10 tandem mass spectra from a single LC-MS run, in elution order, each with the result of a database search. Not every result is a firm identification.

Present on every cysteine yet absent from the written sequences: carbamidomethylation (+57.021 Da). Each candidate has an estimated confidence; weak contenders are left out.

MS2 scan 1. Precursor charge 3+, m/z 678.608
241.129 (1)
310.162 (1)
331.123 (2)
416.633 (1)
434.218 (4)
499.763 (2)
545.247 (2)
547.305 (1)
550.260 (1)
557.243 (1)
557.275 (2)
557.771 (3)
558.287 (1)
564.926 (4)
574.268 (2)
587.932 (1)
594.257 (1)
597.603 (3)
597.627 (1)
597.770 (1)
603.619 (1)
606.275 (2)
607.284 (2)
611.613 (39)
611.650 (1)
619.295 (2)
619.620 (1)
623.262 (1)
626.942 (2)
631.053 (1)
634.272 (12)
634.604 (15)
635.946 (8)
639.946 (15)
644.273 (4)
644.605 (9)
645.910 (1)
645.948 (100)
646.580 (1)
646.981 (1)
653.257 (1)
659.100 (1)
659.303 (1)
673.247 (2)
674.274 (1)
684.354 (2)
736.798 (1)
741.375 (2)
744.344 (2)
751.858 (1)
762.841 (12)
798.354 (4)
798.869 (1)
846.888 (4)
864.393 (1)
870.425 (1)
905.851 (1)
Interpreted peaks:
m/z 434.218: y3 +VCR
m/z 547.305: y4 +L
m/z 684.354: y5 +H
m/z 741.375: y6 +G
m/z 870.425: y7 +E
m/z 499.763: y8++ +K
m/z 557.275: y9++ +D
m/z 606.275: y10-NH3++
m/z 645.948: parent-H3PO4+++
m/z 557.771: y9++ isotope
ID: S(+79.97)SRS(+79.97)VEDDKEGHLVCR
Reliability: doubtful
Alternatives: S(+79.97)S(+79.97)RSVEDDKEGHLVCR - doubtful; SS(+79.97)RS(+79.97)VEDDKEGHLVCR - doubtful
The site of the modification is ambiguous.
Organism: Homo sapiens

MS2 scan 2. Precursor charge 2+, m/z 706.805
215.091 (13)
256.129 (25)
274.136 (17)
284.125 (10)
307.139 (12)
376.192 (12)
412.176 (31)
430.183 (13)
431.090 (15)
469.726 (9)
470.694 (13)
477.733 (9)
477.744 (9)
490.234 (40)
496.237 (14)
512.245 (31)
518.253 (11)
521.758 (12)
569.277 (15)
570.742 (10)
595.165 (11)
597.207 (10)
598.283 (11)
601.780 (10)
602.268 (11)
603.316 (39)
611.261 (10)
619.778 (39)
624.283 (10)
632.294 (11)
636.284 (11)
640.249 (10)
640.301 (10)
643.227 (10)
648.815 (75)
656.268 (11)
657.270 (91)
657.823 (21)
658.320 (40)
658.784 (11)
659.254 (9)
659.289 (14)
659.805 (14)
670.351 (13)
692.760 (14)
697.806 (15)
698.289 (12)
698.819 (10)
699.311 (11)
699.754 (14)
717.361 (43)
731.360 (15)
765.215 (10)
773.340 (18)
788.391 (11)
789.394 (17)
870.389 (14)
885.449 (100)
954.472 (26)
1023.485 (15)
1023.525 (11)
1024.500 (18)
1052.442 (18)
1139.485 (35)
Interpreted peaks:
m/z 376.192: y3 +NSR
m/z 490.234: y4 +N
m/z 603.316: y5 +I
m/z 717.361: y6 +N
m/z 788.391: y7 +A
m/z 885.449: y8 +P
m/z 1052.442: y9 +S(+79.97)
m/z 1139.485: y10 +S
m/z 619.778: y11++ +V
m/z 274.136: b3 +SSV
m/z 954.472: y9-H3PO4
m/z 477.744: y9-H3PO4++
m/z 611.261: y11-NH3++
m/z 256.129: b3-H2O
m/z 430.183: b5-H3PO4
m/z 598.283: b7-H3PO4
m/z 657.823: parent-H3PO4++
m/z 697.806: parent-H2O++
m/z 698.289: parent-NH3++
ID: SSVSS(+79.97)PANINNSR
Reliability: confident
PTMs: phosphorylation on S5
Molecular formula: C52H90N19O25P
Calculated mass: 1411.6093 Da
Share of listed intensity explained: 40%
Organism: Homo sapiens

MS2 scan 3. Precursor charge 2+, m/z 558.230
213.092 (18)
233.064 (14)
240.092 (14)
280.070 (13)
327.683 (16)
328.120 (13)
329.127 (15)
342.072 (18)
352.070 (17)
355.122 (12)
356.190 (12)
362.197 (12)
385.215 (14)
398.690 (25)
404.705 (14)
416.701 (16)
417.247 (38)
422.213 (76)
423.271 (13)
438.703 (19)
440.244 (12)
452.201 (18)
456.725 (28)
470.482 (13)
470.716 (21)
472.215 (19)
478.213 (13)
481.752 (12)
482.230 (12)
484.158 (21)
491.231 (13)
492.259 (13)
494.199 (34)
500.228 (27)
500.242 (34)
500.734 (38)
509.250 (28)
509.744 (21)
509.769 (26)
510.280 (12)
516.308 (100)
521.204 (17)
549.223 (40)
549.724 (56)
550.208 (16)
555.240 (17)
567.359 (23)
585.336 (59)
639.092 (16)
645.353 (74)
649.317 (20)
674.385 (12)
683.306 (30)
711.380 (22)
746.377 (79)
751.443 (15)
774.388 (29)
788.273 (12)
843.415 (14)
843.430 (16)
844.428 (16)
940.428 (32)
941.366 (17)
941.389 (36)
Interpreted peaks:
m/z 417.247: y3 +LER
m/z 516.308: y4 +V
m/z 645.353: y5 +E
m/z 774.388: y6 +E
m/z 941.389: y7 +S(+79.97)
m/z 342.072: b3 +SSS(+79.97)
m/z 941.366: b8
m/z 843.415: y7-H3PO4
m/z 422.213: y7-H3PO4++
m/z 509.250: parent-H3PO4++
m/z 549.223: parent-H2O++
m/z 549.724: parent-NH3++
ID: SSS(+79.97)EEVLER
Reliability: confident
PTMs: phosphorylation on S3
Molecular formula: C41H71N12O22P
Calculated mass: 1114.4543 Da
Share of listed intensity explained: 34%
Organism: Homo sapiens

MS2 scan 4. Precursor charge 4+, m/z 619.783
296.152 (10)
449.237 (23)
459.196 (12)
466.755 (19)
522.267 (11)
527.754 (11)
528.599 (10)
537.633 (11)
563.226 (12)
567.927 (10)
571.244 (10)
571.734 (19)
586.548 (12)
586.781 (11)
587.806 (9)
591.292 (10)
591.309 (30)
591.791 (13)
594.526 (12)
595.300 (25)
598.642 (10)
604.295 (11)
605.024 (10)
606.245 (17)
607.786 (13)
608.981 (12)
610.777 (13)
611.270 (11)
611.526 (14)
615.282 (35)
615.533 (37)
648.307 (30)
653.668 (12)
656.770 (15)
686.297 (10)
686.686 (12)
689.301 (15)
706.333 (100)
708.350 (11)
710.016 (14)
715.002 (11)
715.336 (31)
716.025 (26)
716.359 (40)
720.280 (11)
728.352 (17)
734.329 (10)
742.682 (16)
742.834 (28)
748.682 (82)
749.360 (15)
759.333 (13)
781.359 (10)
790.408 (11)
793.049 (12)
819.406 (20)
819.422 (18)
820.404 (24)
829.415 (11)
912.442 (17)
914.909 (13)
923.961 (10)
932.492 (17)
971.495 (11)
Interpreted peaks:
m/z 449.237: y3 +HHR
m/z 591.309: y5 +AA
m/z 706.333: y6 +D
m/z 819.422: y7 +L
m/z 932.492: y8 +L
m/z 466.755: y8++
m/z 595.300: y10++ +EQ
m/z 742.834: y12++ +S(+79.97)Q
m/z 914.909: y15++ +EKS
m/z 715.002: y18+++ +SNL
m/z 748.682: y19+++ +T
m/z 594.526: y20++++ +M
m/z 648.307: b6
m/z 689.301: y6-NH3
m/z 522.267: y9-NH3++
m/z 734.329: y12-NH3++
m/z 759.333: b7-H2O
m/z 571.244: b10-H2O++
m/z 571.734: b10-NH3++
m/z 615.282: parent-H2O++++
m/z 615.533: parent-NH3++++
ID: TMTSNLEKSS(+79.97)QEQLLDAAHHR
Reliability: tentative
Alternatives: TMTSNLEKS(+79.97)SQEQLLDAAHHR - doubtful; TMTS(+79.97)NLEKSSQEQLLDAAHHR - doubtful; T(+79.97)MTSNLEKSSQEQLLDAAHHR - doubtful
The site of the modification is ambiguous.
Organism: Homo sapiens

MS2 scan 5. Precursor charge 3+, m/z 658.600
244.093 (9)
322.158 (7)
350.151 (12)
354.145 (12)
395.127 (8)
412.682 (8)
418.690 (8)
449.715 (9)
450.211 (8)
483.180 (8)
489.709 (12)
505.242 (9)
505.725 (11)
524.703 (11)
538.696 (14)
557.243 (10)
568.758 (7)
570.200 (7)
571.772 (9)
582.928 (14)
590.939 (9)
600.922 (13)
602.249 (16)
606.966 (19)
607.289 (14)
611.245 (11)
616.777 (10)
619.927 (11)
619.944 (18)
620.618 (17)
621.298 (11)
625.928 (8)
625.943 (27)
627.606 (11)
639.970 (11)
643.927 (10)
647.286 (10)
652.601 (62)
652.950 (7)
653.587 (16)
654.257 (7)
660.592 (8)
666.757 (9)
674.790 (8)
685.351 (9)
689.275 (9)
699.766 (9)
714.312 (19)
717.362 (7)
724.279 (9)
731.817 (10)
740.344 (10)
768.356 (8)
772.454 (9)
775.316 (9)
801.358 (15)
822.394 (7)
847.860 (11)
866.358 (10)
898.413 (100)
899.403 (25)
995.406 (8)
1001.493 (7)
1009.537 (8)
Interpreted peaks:
m/z 557.243: y4
m/z 801.358: y6 +IM
m/z 898.413: y7 +P
m/z 449.715: y7++
m/z 538.696: b8++
m/z 616.777: y10-H3PO4++
m/z 489.709: b8-H3PO4++
m/z 625.943: parent-H3PO4+++
m/z 652.601: parent-H2O+++
ID: EGWRDS(+79.97)HQPIMCSYK
Reliability: fairly confident
PTMs: phosphorylation on S6
Molecular formula: C81H121N24O28PS2
Calculated mass: 1972.7961 Da
Share of listed intensity explained: 31%
Organism: Homo sapiens

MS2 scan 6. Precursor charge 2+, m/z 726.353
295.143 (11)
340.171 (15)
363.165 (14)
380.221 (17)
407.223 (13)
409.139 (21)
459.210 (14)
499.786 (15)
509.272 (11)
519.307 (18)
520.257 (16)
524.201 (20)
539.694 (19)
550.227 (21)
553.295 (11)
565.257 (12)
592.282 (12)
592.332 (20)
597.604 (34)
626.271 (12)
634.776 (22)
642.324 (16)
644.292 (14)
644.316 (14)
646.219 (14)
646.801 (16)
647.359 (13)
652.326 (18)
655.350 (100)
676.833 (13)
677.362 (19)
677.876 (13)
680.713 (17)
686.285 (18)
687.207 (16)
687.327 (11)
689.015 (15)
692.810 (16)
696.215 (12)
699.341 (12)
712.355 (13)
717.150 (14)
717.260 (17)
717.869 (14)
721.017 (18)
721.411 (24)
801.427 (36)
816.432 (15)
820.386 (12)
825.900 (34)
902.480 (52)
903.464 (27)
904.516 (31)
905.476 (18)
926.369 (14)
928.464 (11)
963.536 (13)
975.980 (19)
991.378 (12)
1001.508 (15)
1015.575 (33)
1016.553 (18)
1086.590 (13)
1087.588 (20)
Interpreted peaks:
m/z 801.427: y7
m/z 902.480: y8 +T
m/z 1015.575: y9 +I
m/z 1086.590: y10 +A
m/z 592.332: y11++ +P
m/z 550.227: b5
m/z 553.295: b6-H3PO4
m/z 677.362: parent-H3PO4++
ID: S(+79.97)TPAITLESPDIK
Reliability: tentative
Alternatives: ST(+79.97)PAITLESPDIK - doubtful
The site of the modification is ambiguous.
Organism: Homo sapiens

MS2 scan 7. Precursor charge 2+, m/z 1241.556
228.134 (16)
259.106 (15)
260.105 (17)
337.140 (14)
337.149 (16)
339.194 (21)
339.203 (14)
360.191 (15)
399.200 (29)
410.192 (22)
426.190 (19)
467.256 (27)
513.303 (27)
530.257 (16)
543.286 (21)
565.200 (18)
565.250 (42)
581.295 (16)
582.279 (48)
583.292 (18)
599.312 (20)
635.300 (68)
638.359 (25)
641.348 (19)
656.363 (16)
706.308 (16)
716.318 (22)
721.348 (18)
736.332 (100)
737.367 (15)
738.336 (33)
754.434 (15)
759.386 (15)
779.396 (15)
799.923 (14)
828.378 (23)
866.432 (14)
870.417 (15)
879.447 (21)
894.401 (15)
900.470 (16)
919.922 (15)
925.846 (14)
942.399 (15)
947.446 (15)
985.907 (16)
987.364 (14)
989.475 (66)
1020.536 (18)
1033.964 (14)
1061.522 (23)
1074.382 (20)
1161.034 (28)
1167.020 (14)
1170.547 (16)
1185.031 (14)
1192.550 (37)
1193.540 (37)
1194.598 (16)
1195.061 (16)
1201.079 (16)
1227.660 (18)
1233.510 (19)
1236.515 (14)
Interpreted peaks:
m/z 736.332: y6
m/z 989.475: y9 +GPV
m/z 942.399: y17++
m/z 985.907: y18++ +S
m/z 399.200: b4
m/z 599.312: b6 +LS
m/z 638.359: y6-H3PO4
m/z 581.295: b6-H2O
m/z 582.279: b6-NH3
m/z 779.396: b8-H2O
m/z 866.432: b9-H3PO4
m/z 1192.550: parent-H3PO4++
m/z 260.105: internal-MAG
ID: GNLNLSPTS(+79.97)PETMAGPVPTS(+79.97)PVR
Reliability: tentative
Alternatives: GNLNLSPTSPET(+79.97)MAGPVPTS(+79.97)PVR - doubtful; GNLNLSPT(+79.97)SPETMAGPVPTS(+79.97)PVR - doubtful
The site of the modification is ambiguous.
Organism: Homo sapiens

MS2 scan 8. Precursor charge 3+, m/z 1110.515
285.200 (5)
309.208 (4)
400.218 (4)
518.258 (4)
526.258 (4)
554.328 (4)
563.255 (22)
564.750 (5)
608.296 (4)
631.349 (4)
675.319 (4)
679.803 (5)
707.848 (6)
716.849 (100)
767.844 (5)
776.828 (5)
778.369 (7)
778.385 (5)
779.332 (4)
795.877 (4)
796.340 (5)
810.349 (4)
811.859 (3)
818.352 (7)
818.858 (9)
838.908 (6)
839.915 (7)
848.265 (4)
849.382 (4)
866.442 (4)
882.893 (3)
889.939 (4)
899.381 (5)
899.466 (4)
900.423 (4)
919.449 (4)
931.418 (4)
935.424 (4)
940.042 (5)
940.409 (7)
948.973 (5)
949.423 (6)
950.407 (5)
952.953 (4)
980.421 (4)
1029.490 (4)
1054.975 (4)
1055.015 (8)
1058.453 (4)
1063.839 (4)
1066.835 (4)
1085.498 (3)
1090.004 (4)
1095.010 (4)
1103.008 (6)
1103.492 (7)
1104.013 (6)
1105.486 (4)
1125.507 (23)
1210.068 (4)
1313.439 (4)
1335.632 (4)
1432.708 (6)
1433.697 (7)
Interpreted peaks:
m/z 931.418: y9
m/z 1125.507: y11 +PP
m/z 563.255: y11++
m/z 1335.632: y13 +PL
m/z 1432.708: y14 +P
m/z 716.849: y14++
m/z 838.908: y16++ +PF
m/z 400.218: b5
m/z 949.423: b18++
m/z 1103.008: b21++ +PPL
m/z 707.848: y14-H2O++
m/z 608.296: b7-H2O
m/z 778.369: b16-H3PO4++
m/z 818.352: b16-H2O++
m/z 900.423: b18-H3PO4++
m/z 940.409: b18-H2O++
m/z 948.973: b19-H3PO4++
m/z 818.858: b16-H2O++ isotope
ID: VGGVSPEEHPAPEVST(+79.97)PFPPLPPEPEGGGEEK
Reliability: doubtful
Alternatives: VGGVSPEEHPAPEVS(+79.97)TPFPPLPPEPEGGGEEK - doubtful; VGGVS(+79.97)PEEHPAPEVSTPFPPLPPEPEGGGEEK - doubtful
The site of the modification is ambiguous.

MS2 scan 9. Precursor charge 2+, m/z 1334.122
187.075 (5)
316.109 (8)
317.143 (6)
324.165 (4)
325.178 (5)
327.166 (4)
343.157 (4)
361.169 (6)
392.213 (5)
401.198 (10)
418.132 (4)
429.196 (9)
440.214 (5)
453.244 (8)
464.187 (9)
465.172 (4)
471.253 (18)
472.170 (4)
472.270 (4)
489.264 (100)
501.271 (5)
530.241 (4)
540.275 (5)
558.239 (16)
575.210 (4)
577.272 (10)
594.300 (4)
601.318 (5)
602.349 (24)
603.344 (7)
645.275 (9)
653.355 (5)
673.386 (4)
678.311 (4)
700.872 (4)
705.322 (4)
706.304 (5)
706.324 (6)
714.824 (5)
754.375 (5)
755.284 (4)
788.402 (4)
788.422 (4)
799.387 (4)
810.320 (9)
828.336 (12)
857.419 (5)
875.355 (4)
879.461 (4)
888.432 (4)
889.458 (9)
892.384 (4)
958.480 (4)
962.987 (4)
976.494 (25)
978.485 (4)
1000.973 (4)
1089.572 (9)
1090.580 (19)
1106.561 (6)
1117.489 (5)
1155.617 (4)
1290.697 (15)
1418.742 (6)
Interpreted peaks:
m/z 392.213: y4
m/z 489.264: y5 +P
m/z 602.349: y6 +L
m/z 673.386: y7 +A
m/z 889.458: y9 +TD
m/z 976.494: y10 +S
m/z 1089.572: y11 +L
m/z 429.196: b4
m/z 558.239: b5 +E
m/z 645.275: b6 +S
m/z 471.253: y5-H2O
m/z 958.480: y10-H2O
m/z 1106.561: y22-H3PO4++
m/z 828.336: b8-H2O
m/z 401.198: a4
m/z 530.241: a5
m/z 343.157: internal-PSAS
m/z 453.244: internal-PNLQ
ID: LEDAESSNPNLQS(+79.97)LLSTDALPSASK
Reliability: leaning
Alternatives: LEDAESS(+79.97)NPNLQSLLSTDALPSASK - doubtful
The site of the modification is ambiguous.
Organism: Homo sapiens

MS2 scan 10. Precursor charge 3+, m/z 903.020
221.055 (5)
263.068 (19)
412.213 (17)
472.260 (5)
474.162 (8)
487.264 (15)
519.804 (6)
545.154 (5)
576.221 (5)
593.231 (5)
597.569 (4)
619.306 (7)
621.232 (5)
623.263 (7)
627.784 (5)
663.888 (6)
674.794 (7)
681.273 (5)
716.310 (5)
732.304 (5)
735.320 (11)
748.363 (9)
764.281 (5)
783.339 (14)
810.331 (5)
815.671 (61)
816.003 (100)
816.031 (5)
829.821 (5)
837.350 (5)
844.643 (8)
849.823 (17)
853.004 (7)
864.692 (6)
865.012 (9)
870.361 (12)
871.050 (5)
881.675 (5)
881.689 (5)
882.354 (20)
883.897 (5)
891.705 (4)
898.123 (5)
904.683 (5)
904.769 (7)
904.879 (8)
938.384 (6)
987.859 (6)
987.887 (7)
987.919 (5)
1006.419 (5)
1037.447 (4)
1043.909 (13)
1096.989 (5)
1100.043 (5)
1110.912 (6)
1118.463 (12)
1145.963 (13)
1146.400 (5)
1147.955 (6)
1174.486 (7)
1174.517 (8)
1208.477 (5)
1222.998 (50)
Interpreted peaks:
m/z 487.264: y4
m/z 623.263: y10++
m/z 764.281: y12++ +S(+79.97)D
m/z 1043.909: y17++
m/z 1145.963: y19++ +GF
m/z 1174.486: y20++ +G
m/z 1222.998: y21++ +P
m/z 815.671: y21+++
m/z 263.068: b2 +DM(+15.99)
m/z 474.162: b5 +PGG
m/z 621.232: b6 +F
m/z 1110.912: b19++
m/z 938.384: y16-H3PO4++
m/z 1096.989: y19-H3PO4++
m/z 716.310: b7-H2O
m/z 870.361: parent-H3PO4+++
m/z 881.689: parent-CH4SO+++
m/z 816.003: y21+++ isotope
ID: DM(+15.99)PGGFLFEGLS(+79.97)DDEDDFHPNTR
Reliability: fairly confident
PTMs: oxidation on M2 and phosphorylation on S12
Molecular formula: C113H160N29O45PS
Calculated mass: 2706.0581 Da
Share of listed intensity explained: 52%
Organism: Homo sapiens

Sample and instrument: Origin (species): Homo sapiens. The digest was prepared with trypsin. Instrument = autoflex.